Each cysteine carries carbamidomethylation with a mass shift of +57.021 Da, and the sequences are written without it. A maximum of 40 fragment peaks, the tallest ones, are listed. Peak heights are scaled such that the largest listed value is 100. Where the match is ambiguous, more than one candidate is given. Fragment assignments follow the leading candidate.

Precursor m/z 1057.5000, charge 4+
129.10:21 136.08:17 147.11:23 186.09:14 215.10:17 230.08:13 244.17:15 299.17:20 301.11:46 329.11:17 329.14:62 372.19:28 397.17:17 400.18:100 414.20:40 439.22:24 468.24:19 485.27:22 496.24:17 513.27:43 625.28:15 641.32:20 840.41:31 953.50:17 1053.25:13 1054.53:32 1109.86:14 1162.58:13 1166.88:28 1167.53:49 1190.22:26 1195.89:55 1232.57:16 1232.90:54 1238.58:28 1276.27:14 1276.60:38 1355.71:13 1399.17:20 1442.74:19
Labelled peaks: 147.11 y1, 439.22 y3, 625.28 y5, 840.41 y7, 953.50 y8, 1054.53 y9, 1355.71 y12, 1442.74 y13, 1162.58 y21(2+), 1399.17 y25(2+), 1109.86 y30(3+), 1166.88 y32(3+), 1195.89 y33(3+), 1238.58 y34(3+), 1276.27 y35(3+), 215.10 b2, 329.14 b3, 400.18 b4, 513.27 b5, 641.32 b6, 129.10 y1-H2O, 468.24 y8-H2O(2+), 496.24 b5-NH3, 372.19 a4, 485.27 a5, 186.09 internal NA, 230.08 internal DN, 299.17 internal NAL, 301.11 internal DNA, 414.20 internal DNAL, 136.08 imm(Y), 1276.60 y35(3+) isotope
Candidate peptides: {"VDNALQSGNSQESVTEQDSKDSTYSLSSTLTLSKADYEK as its M+1 isotope": "fairly high, 85%"}
Mods: none | Explained intensity: 81% | Bond coverage: 17 of 38 | Observed mass: 4225.971 Da (M+1 peak) | Order taken from the database: V1-D2, G8-N9, S10-V14, T15-D18, S19-L26, S28-L30, S33-K34, A35-D36, Y37-E38

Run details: Source organism: Homo sapiens. Recorded for this sample: material: blood plasma; clinical group: obesity; extract: undepleted plasma digest. Proteins were digested with trypsin. The experiment used HCD for fragmentation.